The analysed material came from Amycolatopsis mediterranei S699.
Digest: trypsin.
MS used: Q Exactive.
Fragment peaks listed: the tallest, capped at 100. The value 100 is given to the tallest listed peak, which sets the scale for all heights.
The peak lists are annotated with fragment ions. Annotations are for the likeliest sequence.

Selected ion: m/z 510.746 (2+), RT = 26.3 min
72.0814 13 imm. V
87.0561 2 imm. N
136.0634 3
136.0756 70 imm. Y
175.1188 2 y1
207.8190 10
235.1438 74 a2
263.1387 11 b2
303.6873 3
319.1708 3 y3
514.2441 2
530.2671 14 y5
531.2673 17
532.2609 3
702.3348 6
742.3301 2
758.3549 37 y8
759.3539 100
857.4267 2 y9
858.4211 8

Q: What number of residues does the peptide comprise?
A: Length: 10 residues.

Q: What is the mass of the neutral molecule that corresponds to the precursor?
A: 1019.477 Da, the result of (m/z minus 1.00728) times 2.

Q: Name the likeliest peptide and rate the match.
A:
* YVGGNPNGSR 99%

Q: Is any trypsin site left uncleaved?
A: Zero.

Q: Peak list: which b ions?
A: b2.

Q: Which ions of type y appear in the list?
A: y1, y3, y5, y8 and y9.

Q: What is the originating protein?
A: Phosphoribosylformylglycinamidine synthase subunit PurQ (purQ, A0A9R0P7E5), residues 168 to 177.